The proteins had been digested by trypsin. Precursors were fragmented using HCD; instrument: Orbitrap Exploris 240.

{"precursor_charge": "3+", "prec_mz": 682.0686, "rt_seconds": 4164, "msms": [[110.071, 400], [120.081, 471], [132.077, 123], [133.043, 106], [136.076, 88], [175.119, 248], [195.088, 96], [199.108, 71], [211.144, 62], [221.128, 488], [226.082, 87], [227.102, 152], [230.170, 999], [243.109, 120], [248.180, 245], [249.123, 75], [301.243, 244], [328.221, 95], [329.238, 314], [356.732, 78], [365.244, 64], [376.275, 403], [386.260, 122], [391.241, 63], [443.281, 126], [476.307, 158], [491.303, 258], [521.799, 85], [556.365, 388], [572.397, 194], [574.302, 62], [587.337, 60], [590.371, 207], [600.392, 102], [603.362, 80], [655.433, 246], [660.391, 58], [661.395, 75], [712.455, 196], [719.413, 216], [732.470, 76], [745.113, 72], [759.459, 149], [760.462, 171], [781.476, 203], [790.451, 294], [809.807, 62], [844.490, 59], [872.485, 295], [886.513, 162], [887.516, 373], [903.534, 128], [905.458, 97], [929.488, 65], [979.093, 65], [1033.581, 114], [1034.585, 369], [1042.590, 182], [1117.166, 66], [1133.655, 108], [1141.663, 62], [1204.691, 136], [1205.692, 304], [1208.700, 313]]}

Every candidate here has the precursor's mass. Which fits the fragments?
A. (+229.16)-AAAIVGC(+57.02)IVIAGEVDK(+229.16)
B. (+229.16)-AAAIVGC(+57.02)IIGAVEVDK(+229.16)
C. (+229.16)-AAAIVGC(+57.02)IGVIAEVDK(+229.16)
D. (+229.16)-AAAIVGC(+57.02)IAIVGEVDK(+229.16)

Final answer: C, (+229.16)-AAAIVGC(+57.02)IGVIAEVDK(+229.16).

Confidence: confident
Fragment ions:
376.275  y1
491.303  y2
590.371  y3
719.413  y4
790.451  y5
903.534  y6
443.281  b3
556.365  b4
655.433  b5
712.455  b6
872.485  b7
1042.590  b9
1141.663  b10
886.513  y6-NH3
521.799  y8-NH3++
844.490  a7
133.043  Imm-C(cam)
230.170  intact tag
Probably co-isolated: (+229.16)-VFPSVPLFAR, 2+, precursor 681.41. Ions: y1 175.119, b2 476.307, y5 603.362, b4 660.391, b5 759.459, y9 1033.581